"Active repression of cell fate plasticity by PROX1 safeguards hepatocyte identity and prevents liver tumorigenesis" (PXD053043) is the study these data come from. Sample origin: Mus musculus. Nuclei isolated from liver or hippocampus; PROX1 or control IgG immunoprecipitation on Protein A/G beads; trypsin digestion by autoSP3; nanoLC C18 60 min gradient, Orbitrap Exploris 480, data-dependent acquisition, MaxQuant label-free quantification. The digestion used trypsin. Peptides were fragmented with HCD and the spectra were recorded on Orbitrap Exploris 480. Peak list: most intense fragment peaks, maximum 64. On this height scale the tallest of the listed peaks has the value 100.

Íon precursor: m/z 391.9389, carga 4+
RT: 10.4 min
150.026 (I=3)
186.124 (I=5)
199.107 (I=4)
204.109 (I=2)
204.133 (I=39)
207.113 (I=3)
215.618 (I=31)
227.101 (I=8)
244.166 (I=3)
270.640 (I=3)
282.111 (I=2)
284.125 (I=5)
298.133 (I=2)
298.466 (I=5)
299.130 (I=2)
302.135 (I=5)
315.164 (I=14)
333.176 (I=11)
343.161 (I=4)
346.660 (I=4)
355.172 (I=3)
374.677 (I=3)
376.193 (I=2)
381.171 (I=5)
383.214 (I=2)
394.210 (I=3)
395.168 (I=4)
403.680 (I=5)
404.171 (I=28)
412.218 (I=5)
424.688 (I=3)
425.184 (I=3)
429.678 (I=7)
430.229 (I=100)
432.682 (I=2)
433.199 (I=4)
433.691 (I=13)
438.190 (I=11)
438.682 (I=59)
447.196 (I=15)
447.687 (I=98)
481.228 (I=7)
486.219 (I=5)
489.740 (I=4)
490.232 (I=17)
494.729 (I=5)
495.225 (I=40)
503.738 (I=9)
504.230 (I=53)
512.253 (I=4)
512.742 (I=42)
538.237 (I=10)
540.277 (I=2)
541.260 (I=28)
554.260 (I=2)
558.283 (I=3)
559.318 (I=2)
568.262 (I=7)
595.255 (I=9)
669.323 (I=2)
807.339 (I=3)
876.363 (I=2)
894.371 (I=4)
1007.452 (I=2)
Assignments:
204.133: y2 +GK
333.176: y3 +E
430.229: y4 +P
215.618: y4 2+
558.283: y5 +Q
538.237: b4
595.255: b5 +G
298.133: b5 2+
346.660: b6 2+ +P
807.339: b7 +N[Deamidated]
404.171: b7 2+
894.371: b8 +S
447.687: b8 2+
1007.452: b9 +L
504.230: b9 2+
568.262: b10 2+ +Q
186.124: y2-H2O
315.164: y3-H2O
412.218: y4-H2O
540.277: y5-H2O
541.260: y5-NH3
270.640: y5-H2O 2+
395.168: b7-H2O 2+
876.363: b8-H2O
438.682: b8-H2O 2+
495.225: b9-H2O 2+
199.107: internal PE-CO
227.101: internal PE
284.125: internal PEG
Candidate peptides:
- ERDHGPN[Deamidated]SLQPEGK (98%)
PTMs: deamidation on N7 | Calculated mass: 1563.7277 Da | Precursor mass error: -0.8 ppm | Bonds covered: 9 of 13 | Protein: Prospero homeobox protein 1 (Prox1, P48437) | Protein positions: 333-346 | Species: Mus musculus | Observed mass: 1563.726 Da | Residues whose order the peaks leave open: E1-H4, G13-K14